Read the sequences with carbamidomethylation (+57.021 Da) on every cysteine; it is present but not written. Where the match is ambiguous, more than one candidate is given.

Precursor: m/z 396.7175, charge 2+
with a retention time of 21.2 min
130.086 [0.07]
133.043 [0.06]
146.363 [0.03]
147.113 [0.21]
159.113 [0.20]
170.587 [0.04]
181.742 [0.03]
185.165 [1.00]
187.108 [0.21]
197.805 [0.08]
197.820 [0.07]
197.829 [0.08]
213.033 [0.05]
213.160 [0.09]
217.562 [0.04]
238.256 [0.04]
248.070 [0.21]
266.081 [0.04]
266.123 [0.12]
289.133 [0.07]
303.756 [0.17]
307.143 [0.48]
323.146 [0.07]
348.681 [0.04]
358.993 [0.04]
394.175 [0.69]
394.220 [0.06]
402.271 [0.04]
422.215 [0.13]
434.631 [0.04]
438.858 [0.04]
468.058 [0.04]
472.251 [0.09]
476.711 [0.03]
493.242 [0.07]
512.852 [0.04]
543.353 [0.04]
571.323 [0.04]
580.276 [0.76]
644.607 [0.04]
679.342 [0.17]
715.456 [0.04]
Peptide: IVSVSCK
Est. probability: 99%
Elemental formula: C33H61N9O11S; Error: -0.9 ppm; Protein match: Fetuin B (FETUB, F6RRV1); Position in protein: 255-261; Species: Equus caballus; Precursor neutral mass: 791.420 Da
Ions assigned:
147.113 → y1 +K
307.143 → y2 +C
394.175 → y3 +S
493.242 → y4 +V
580.276 → y5 +S
679.342 → y6 +V
213.160 → b2 +IV
130.086 → y1-NH3
289.133 → y2-H2O
185.165 → a2
159.113 → internal-VS-CO
187.108 → internal-VS
248.070 → internal-SC
133.043 → imm. C(cam)

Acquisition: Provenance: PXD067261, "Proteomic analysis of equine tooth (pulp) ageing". The biological material was derived from Equus caballus. Experimental condition: material: dental pulp of cheek tooth; extract: guanidine hydrochloride extract. Peptides were produced with trypsin as the protease. Instrument used: Q Exactive HF.